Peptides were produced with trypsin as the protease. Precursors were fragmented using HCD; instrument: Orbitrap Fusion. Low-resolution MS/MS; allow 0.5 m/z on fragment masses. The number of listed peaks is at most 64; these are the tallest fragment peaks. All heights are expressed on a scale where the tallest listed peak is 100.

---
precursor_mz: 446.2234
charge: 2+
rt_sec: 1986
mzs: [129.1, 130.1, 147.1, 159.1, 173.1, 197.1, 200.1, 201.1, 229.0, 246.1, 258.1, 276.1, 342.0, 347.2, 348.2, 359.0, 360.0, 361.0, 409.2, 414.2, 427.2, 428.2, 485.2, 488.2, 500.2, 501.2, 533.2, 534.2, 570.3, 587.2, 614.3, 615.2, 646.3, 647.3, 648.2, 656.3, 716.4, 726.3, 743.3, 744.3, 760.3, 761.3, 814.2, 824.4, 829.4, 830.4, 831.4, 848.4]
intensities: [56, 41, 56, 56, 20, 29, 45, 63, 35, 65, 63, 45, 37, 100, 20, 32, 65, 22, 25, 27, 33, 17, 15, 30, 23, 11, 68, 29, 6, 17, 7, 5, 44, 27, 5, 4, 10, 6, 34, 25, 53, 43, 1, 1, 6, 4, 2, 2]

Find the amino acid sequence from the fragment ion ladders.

The precursor at m/z 446.2234 with charge 2+ has a neutral mass of 890.432 Da.

The y series goes from the C-terminus, and its starting value is water plus a proton (19.018):
y1 147.1: +128.1 = K/Q
y2 276.1: +129.0 = E
y3 347.2: +71.1 = A
y4 533.2: +186.0 = W
y5 646.3: +113.1 = L/I
y6 760.3: +114.0 = N
Remaining mass between the last y ion and MH+: 131.1 = M

Starting from a proton (1.007), the b series reads from the N-terminus:
b2 246.1: +245.1 = a mass that would fit M + N
b3 359.0: +112.9 = L/I

Match: MNLWAEK, calculated mass 890.432 Da. These steps cannot tell L from I or K from Q.

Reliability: 99%
Peak identities: 347.2 [y3]; 533.2 [y4]; 246.1 [b2]; 147.1 [y1]; 159.1 [imm W]; 129.1 [y1-H2O]; 760.3 [y6]; 276.1 [y2]; 646.3 [y5]; 229.0 [b2-NH3]; 359.0 [b3]; 534.2 [y4 iso1]